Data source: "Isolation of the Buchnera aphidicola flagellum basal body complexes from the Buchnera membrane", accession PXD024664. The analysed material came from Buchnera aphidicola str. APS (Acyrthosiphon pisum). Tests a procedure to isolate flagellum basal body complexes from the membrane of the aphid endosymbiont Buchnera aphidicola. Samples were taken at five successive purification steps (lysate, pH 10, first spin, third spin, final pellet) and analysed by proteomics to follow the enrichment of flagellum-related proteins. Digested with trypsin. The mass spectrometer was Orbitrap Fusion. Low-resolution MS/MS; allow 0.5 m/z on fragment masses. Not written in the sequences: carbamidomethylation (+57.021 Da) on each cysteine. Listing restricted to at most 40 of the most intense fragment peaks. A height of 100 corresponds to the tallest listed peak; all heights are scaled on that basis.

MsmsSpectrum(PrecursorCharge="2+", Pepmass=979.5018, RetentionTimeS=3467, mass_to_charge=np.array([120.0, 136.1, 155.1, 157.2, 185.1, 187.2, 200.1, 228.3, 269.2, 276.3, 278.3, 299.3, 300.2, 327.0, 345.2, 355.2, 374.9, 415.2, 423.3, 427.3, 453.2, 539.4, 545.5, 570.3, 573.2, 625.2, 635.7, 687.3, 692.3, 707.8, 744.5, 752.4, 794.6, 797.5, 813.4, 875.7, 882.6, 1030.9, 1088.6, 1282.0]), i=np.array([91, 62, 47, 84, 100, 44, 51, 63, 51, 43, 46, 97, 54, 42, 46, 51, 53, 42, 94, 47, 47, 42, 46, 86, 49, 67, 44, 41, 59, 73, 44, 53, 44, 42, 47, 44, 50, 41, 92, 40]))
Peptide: ALNYNTEEILNIFFEK
P(correct): 50%
Lower-ranked matches: ALNYNTEEILNLFFEK [50%]
Peak assignments (top candidate): 276.3 y2, 423.3 y3, 570.3 y4, 797.5 y6, 185.1 b2, 299.3 b3, 157.2 a2, 120.0 imm. F, 136.1 imm. Y